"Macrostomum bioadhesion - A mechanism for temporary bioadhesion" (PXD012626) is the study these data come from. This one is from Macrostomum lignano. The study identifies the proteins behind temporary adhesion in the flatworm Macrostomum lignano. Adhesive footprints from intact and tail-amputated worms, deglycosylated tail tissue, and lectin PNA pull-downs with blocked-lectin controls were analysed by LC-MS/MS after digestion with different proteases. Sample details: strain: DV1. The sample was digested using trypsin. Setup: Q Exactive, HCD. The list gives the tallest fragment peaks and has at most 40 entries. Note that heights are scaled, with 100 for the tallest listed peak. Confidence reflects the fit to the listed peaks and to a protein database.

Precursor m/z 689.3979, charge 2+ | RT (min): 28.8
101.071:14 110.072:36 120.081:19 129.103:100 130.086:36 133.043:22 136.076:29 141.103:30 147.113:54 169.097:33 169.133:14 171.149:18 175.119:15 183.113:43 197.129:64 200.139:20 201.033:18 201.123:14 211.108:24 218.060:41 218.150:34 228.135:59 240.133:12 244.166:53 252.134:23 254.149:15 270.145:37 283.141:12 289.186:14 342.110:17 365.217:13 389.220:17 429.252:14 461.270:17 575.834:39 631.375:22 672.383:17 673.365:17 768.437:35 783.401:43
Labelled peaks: 110.072 H immonium, 129.103 y1-18, 130.086 y1-17, 147.113 y1, 200.139 a2, 201.123 y2-17, 211.108 b2-17, 218.150 y2, 228.135 b2, 252.134 int(PAT-18), 270.145 int(PAT), 283.141 int(NPA), 289.186 y3, 461.270 y5, 575.834 y12^2+, 631.375 y7, 768.437 y8
Matches:
#1 LNPATLHAVTAAAK | 99%
Mods: none
Share of listed intensity explained: 50%
Neutral mass: 1376.781 Da
Residues whose order the peaks leave open: L1-N2, P3-L6, A8-V9, T10-A11